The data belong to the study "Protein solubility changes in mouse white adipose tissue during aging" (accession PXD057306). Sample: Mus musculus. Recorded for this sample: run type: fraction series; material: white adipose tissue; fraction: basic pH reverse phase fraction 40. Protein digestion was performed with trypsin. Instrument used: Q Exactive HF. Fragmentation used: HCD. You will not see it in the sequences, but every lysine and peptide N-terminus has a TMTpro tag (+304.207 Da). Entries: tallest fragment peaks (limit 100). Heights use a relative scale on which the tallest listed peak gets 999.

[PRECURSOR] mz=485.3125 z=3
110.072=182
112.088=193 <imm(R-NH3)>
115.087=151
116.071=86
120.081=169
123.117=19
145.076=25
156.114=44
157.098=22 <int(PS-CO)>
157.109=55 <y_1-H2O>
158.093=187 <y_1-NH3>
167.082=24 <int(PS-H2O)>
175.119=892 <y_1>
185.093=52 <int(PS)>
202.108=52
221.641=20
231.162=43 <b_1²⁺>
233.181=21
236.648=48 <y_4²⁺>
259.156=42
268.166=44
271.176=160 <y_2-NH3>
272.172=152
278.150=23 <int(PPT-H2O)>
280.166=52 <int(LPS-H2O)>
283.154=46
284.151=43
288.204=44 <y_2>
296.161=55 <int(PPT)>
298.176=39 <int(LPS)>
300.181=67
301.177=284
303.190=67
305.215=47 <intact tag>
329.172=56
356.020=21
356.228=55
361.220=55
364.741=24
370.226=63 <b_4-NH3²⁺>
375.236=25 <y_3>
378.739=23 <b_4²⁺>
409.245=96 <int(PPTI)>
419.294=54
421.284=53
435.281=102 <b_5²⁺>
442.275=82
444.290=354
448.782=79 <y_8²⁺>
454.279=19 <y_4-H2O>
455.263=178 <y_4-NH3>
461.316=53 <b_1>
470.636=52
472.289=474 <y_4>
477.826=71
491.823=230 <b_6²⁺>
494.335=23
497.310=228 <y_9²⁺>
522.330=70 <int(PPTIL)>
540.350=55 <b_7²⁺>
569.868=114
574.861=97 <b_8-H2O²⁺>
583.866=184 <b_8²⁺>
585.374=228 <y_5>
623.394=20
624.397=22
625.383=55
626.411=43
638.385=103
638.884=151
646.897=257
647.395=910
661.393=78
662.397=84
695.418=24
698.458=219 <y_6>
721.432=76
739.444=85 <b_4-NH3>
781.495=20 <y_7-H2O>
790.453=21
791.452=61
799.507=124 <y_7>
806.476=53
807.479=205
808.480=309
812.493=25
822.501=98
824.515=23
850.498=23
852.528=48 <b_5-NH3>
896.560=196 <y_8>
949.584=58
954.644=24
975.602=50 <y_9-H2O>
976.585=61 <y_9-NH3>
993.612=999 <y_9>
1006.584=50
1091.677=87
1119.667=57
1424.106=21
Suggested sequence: RPPTILPSLR
Posterior probability: 99%
Other contenders: none
Modified residues: only the fixed ones
Chemical formula: C60[13C]7H117N17[15N]2O16
Explained intensity: 52%
Bond coverage: 9 of 9
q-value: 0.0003
Species: Mus musculus
Observed mass: 1452.916 Da
Stretches of unproven order: none